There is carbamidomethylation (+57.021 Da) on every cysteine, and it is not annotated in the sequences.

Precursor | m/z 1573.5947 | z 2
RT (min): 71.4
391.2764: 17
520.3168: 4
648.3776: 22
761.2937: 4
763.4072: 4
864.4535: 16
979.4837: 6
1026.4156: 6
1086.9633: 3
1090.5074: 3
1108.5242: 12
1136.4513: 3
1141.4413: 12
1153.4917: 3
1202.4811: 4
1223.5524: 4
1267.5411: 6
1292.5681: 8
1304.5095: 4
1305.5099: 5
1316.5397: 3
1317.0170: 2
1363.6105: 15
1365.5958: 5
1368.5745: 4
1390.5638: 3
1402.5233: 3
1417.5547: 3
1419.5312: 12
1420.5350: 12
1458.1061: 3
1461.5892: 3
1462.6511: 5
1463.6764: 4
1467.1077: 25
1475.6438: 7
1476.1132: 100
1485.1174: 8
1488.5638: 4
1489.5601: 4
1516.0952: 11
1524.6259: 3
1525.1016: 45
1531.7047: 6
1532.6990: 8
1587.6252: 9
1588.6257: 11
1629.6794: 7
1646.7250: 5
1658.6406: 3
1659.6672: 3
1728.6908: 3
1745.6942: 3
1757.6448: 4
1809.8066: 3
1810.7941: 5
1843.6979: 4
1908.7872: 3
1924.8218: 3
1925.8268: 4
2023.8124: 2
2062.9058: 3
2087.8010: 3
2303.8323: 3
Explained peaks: 391.2764 [y3 +PLR[Label:13C(6)]] | 520.3168 [y4 +E] | 648.3776 [y5 +Q] | 763.4072 [y6 +D] | 864.4535 [y7 +T] | 979.4837 [y8 +D] | 1108.5242 [y9 +E] | 1223.5524 [y10 +D] | 1461.5892 [y12 +AS[Phospho]] | 761.2937 [b7] | 1026.4156 [b9 +QH] | 1141.4413 [b10 +D] | 1304.5095 [b11 +Y] | 1419.5312 [b12 +D] | 1090.5074 [y9-H2O] | 1292.5681 [y11-H3PO4] | 1363.6105 [y12-H3PO4] | 1629.6794 [y14-H3PO4] | 1488.5638 [b13-H3PO4] | 1587.6252 [b14-H3PO4] | 1305.5099 [b11 isotope] | 1420.5350 [b12 isotope] | 1489.5601 [b13-H3PO4 isotope] | 1588.6257 [b14-H3PO4 isotope]
Top candidate: SQSDLDDQHDYDS[Phospho]VAS[Phospho]DEDTDQEPLR[Label:13C(6)] 0.99
Modified residues: phosphorylation on S13, phosphorylation on S16 and a heavy SILAC label on R26; Elemental formula: C113[13C]6H180N34O62P2; Error: +3.0 ppm; Matched intensity: 39%; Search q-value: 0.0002; Observed mass: 3145.175 Da

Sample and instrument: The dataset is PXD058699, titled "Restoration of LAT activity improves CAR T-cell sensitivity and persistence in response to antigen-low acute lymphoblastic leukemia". The sample was taken from Homo sapiens. Sample conditions: strain: Jurkat (CD22BBz CAR clone) co-incubated with NALM6; material: cells; time: 15 min co-incubation; extract: phosphopeptides (TiO2 and Fe-NTA enrichment); fraction: high pH fraction 6. The peptides come from proteins digested with trypsin. The mass spectrometer used was Q Exactive HF-X, with HCD as the fragmentation method.